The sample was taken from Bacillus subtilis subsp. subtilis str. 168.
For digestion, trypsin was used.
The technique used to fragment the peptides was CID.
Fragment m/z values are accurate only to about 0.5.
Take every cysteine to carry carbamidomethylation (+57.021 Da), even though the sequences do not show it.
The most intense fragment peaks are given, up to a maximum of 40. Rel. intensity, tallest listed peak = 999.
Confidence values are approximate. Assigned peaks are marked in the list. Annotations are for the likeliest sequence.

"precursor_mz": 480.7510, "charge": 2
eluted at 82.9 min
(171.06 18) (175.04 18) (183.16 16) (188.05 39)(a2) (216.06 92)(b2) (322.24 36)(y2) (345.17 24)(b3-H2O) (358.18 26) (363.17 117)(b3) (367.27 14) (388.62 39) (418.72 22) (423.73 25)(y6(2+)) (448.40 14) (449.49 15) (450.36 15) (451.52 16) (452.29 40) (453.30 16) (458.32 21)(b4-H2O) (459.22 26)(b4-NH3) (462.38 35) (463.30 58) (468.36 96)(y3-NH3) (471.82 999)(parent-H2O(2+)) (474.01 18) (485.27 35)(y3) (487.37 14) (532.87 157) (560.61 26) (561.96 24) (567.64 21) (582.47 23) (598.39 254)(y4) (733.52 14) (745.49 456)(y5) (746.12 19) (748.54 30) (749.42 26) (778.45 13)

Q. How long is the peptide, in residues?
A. 7 residues.

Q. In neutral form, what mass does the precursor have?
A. In daltons, 959.487, from (m/z − 1.00728) × 2.

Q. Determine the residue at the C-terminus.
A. Arginine, R.

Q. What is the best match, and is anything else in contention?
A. NTFLYFR - 99%

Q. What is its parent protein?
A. SPbeta prophage-derived uncharacterized protein YopJ (yopJ, O31928), residues 3 to 9.

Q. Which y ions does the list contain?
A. y2, y3, y4, y5 and y6.

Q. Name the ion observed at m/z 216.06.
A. m/z: 216.06 | Ion: b2 | Description: the first 2 residues (NT), charge 1+

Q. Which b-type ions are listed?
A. b2 and b3.